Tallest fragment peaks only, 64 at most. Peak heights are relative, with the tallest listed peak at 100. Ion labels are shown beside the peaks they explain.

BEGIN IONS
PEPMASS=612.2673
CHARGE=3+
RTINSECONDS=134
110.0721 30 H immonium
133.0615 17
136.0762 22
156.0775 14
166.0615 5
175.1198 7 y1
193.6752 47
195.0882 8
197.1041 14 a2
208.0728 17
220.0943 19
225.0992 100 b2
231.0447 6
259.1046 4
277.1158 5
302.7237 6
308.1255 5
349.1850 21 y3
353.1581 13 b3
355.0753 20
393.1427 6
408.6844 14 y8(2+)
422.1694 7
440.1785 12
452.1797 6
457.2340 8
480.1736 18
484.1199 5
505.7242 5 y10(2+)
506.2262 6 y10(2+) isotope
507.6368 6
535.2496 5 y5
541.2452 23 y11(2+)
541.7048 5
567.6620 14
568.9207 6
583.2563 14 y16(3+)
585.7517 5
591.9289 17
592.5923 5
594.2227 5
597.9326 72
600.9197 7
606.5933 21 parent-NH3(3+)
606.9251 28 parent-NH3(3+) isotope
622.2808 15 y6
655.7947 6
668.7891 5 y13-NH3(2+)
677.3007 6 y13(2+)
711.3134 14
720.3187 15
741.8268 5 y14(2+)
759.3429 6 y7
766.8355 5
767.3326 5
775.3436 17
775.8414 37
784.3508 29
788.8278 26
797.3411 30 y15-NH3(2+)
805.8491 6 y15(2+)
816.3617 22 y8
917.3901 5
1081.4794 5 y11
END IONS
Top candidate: SHQEDR(+0.98)AGHGHSADSSR
Reliability: 70%
Competing matches: SHQ(+0.98)EDRAGHGHSADSSR [25%]
From protein: Filaggrin (FLG, P20930); Taxon: Homo sapiens; Measured neutral mass: 1833.780 Da

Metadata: The specimen is from Homo sapiens. Experimental condition: material: saliva; clinical group: healthy. Digest: trypsin. Fragmented using HCD.